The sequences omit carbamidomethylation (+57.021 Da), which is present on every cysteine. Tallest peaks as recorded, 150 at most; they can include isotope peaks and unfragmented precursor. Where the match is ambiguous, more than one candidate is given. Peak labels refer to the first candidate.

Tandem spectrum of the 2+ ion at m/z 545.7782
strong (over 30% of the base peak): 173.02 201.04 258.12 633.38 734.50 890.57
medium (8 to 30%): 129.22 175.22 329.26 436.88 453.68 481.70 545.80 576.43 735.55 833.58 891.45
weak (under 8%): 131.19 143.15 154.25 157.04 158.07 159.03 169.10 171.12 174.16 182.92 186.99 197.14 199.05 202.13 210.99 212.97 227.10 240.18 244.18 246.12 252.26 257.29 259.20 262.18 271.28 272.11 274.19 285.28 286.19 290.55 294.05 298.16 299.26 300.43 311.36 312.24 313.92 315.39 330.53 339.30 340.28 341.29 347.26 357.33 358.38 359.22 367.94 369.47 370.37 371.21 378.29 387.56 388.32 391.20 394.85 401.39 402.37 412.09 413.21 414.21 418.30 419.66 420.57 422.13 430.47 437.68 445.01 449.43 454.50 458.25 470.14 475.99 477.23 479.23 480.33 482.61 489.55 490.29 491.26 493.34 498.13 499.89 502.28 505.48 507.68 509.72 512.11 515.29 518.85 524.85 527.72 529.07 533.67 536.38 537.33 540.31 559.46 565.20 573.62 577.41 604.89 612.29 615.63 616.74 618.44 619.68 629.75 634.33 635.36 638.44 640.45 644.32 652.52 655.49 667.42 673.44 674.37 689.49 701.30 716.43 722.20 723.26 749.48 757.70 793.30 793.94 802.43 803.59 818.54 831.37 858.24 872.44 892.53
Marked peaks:
mz,ion
175.22,y1 +R
347.26,y3 +GD
418.30,y4 +A
576.43,y6 +SA
633.38,y7 +G
734.50,y8 +T
833.58,y9 +V
890.57,y10 +G
201.04,b2 +SL
258.12,b3 +G
357.33,b4 +V
458.25,b5 +T
673.44,b8 +GSA
436.88,y10-H2O++
173.02,a2
329.26,a4 or y3-H2O
577.41,y6 isotope
634.33,y7 isotope
735.55,y8 isotope
891.45,y10 isotope
Matches: {"SLGVTGSAAGDR": "99%"}
PTMs: none
Formula: C43H75N15O18
Theoretical neutral mass: 1089.5415 Da
Mass error: +0.4 ppm
Matched intensity: 55%
Precursor neutral mass: 1089.542 Da

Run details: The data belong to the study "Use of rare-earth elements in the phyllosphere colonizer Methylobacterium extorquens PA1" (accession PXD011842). Sample from Methylorubrum extorquens PA1. Sample details: strain: PA1; material: bacterial cells. Cleaved with trypsin. Instrument = Orbitrap Fusion; fragmentation = HCD. Fragment m/z values are accurate only to about 0.5.